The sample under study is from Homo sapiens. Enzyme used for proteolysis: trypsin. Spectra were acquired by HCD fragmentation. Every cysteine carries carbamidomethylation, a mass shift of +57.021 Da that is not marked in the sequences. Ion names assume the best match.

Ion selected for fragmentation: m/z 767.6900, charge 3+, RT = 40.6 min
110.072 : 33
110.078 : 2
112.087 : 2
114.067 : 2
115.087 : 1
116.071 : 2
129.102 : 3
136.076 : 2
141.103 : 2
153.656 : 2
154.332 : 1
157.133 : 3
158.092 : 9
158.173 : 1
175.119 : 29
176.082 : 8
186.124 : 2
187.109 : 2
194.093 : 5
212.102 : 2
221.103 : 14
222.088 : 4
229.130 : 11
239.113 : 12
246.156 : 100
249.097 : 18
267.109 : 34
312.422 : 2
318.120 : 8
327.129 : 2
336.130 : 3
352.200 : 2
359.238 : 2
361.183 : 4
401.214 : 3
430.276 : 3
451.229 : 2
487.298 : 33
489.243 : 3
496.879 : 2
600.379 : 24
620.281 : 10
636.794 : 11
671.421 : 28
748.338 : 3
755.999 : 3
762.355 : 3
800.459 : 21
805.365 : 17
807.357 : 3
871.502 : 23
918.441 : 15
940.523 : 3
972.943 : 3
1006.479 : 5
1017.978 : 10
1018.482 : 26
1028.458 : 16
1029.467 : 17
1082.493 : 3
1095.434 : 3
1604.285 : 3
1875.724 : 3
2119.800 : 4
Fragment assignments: 175.12 [y1], 246.16 [y2], 359.24 [y3], 430.28 [y4], 487.30 [y5], 600.38 [y6], 671.42 [y7], 800.46 [y8], 871.50 [y9], 1028.46 [b18^2], 158.09 [y1-NH3], 229.13 [y2-NH3], 212.10 [internal NP], 239.11 [internal HE-CO], 249.10 [internal HE-H2O], 267.11 [internal HE], 110.07 [imm H], 112.09 [imm R-NH3]
Potential peptides: {"CTENPM[+15.9949]VRHECAEALGAIAR": "very likely, 90%"}
Modified residues: oxidation on M6; Calculated mass: 2300.0460 Da; Explained intensity: 63%; From protein: Deoxyhypusine hydroxylase (DOHH, Q9BU89); Observed mass: 2300.048 Da